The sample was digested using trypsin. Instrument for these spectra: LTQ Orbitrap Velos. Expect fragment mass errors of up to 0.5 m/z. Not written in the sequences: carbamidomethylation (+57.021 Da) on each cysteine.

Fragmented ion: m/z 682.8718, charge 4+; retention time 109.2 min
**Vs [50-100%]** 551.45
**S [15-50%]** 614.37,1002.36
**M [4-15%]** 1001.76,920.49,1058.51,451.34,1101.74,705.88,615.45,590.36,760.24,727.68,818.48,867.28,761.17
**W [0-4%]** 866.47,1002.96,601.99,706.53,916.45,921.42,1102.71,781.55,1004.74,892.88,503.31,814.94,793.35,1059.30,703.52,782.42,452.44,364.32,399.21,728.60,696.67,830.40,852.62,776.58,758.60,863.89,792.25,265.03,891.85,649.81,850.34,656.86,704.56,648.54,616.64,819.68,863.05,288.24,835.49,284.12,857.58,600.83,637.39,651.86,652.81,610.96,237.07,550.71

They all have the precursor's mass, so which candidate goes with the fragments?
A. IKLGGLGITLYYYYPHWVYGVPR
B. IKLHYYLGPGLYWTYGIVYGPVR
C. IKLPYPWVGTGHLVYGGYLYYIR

C (IKLPYPWVGTGHLVYGGYLYYIR).

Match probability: 99%
Interpreted peaks:
y3: 451.34
y4: 614.37
b5: 615.45
b5 iso1: 616.64
b14(2+): 781.55
y15(2+): 866.47
b17(2+): 920.49
b18(2+): 1001.76
b19(2+): 1058.51